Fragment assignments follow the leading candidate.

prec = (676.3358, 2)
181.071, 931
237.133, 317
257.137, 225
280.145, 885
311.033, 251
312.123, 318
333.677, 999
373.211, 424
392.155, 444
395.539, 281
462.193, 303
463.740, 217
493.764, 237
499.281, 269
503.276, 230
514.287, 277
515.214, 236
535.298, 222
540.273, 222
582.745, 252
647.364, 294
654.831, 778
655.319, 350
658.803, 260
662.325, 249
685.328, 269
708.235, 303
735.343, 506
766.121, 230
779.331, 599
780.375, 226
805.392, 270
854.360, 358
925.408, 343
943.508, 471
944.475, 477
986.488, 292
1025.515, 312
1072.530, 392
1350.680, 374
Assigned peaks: no ion series assigned
Proposed sequence: unassigned

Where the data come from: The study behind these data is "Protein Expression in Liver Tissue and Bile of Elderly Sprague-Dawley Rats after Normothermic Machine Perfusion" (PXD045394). Sample from Rattus norvegicus. Conditions of this sample: strain: Sprague-Dawley; material: liver tissue. enzyme=trypsin. Instrument for these spectra: impact II.